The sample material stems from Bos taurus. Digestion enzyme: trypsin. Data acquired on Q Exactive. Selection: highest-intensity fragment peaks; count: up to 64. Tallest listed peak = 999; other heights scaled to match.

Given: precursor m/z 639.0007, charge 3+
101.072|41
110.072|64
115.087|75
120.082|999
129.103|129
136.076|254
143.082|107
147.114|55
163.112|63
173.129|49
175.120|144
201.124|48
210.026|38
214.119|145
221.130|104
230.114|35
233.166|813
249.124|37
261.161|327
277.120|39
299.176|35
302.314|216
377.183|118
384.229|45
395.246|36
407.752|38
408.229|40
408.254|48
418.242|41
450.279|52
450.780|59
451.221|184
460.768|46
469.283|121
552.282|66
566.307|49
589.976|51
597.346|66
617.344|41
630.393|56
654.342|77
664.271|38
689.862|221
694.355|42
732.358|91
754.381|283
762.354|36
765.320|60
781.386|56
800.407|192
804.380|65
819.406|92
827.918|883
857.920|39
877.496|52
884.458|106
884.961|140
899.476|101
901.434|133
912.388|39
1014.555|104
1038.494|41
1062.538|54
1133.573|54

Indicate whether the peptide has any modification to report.
Yes, carbamidomethylation on C11.

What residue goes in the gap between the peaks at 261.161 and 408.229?
The separation is 147.068, consistent with phenylalanine (F) at residue mass 147.068.

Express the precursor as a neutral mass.
That works out to 1913.980 Da: (m/z − 1.00728) × 3.

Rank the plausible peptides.
1. FLFEALRHPNC(cam)NIQR	firm, 99%

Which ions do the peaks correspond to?
y(1)	175.12
y(6)	804.38
y(7)	901.43
y(7)++	451.22
y(8)	1038.49
y(10)++	654.34
y(11)++	689.86
y(12)++	754.38
y(13)++	827.92
y(13)+++	552.28
y(14)++	884.46
y(14)+++	589.98
b(2)	261.16
b(3)	408.23
b(7)	877.50
b(8)	1014.56
y(13)-NH3++	819.41
a(2)	233.17
int FE-CO	249.12
int FE	277.12
Imm-Q	101.07
Imm-H	110.07
Imm-F	120.08
y(14)++ isotope	884.96